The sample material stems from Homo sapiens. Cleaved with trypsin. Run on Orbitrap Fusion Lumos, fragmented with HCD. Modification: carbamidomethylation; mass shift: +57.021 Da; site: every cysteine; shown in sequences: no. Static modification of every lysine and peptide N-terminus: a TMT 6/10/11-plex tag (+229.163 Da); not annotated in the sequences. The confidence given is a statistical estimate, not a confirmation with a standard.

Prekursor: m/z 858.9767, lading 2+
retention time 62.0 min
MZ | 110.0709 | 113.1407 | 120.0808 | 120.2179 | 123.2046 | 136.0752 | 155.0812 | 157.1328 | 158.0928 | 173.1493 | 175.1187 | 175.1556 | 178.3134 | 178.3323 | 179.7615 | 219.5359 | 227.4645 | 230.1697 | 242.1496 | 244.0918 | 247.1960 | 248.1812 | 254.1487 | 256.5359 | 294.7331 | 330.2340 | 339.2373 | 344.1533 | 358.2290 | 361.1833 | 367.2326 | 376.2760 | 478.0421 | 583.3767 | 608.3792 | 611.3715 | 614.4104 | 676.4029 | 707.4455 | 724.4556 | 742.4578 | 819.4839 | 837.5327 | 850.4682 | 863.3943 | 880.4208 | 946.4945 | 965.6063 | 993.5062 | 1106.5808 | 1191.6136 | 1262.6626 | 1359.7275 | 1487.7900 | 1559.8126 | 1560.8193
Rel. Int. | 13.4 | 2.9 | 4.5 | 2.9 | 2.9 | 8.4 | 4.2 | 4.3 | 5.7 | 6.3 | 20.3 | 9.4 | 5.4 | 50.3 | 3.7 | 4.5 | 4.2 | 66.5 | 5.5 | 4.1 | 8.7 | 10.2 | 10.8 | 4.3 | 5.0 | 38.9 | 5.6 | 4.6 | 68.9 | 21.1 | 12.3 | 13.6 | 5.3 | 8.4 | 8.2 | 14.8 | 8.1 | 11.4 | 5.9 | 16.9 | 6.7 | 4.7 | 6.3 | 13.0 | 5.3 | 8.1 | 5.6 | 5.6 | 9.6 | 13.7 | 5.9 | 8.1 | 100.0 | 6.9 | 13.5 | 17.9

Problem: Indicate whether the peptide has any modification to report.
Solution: No modification to report.

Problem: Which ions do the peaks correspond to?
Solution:
y1 +R: 175.1187
y3 +GE: 361.1833
y7: 880.4208
y8 +I: 993.5062
y9 +L: 1106.5808
y11 +GV: 1262.6626
y12 +P: 1359.7275
b1 +Q: 358.2290
b4 +PGV: 611.3715
b5 +L: 724.4556
b6 +I: 837.5327
b7 +Q: 965.6063
y1-NH3: 158.0928
y3-NH3: 344.1533
y7-NH3: 863.3943
a1: 330.2340
a4: 583.3767
precursor-NH3++: 850.4682
internal PG: 155.0812
internal IQ: 242.1496
internal PGV: 254.1487
internal PGVL: 367.2326
internal PGVLIQ: 608.3792
Y immonium: 136.0752
intact tag: 230.1697

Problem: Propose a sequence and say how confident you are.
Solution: QPGVLIQVYEGER, almost certain, 99%

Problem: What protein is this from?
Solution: Heat shock 70 kDa protein 1-like (HSPA1L, P34931), residues 437 to 449 (other genes whose proteins hold it: 2).

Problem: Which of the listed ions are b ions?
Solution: b1, b4, b5, b6 and b7.

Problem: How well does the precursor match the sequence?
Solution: By calculation the m/z is 858.9777, which means an error of -1.2 ppm.

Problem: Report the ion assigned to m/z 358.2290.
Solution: What appears at m/z 358.2290 is b1, namely the first residue (Q), charge 1+.